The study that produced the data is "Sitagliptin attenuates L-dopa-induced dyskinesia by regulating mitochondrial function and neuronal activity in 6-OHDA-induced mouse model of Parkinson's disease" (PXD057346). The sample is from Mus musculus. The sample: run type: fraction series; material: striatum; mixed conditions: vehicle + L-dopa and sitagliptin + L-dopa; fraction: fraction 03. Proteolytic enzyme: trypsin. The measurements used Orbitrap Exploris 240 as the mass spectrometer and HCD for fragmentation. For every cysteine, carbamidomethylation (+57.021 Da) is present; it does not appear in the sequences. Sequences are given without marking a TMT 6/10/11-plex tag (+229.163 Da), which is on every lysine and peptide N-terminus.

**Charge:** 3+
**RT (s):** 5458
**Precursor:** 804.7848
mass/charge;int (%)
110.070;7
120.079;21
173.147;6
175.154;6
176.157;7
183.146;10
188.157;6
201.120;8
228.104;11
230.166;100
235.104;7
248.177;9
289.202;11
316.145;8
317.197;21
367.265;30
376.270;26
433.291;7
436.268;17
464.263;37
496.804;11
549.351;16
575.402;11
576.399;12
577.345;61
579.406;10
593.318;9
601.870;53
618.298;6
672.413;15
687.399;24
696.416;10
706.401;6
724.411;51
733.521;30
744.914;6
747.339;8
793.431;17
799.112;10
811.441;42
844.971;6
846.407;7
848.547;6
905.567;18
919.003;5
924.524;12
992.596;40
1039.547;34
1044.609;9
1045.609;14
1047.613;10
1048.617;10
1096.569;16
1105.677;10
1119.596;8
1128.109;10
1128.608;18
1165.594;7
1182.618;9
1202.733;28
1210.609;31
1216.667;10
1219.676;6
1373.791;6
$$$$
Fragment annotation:
376.270: y1
733.521: y2
367.265: y2 2+
848.547: y3
905.567: y4
992.596: y5
496.804: y5 2+
1105.677: y6
1202.733: y7
601.870: y7 2+
1373.791: y9
687.399: y9 2+
744.914: y10 2+
844.971: y12 2+
317.197: b1
464.263: b2
577.345: b3
724.411: b4
811.441: b5
924.524: b6
1039.547: b7
1096.569: b8
1210.609: b9
706.401: b4-H2O
793.431: b5-H2O
289.202: a1
436.268: a2
549.351: a3
696.416: a4
1182.618: a9
799.112: prec-NH3 3+
201.120: int(SL)
235.104: int(FS)
316.145: int(SLD)
120.079: immonium F
230.166: cleaved tag
Likeliest peptide: SFLFSLDGNPLSGDKK
Confidence in the match: firm, 99%
Molecular formula: C102[13C]12H181N22[15N]3O31
Calculated monoisotopic mass: 2411.3669 Da
Intensity explained: 77%
Backbone bonds with an ion: 15 of 15
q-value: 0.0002
Protein: Sodium channel protein type 3 subunit alpha (Scn3a, A2ASI5)
Taxon: Mus musculus
Precursor neutral mass: 2411.333 Da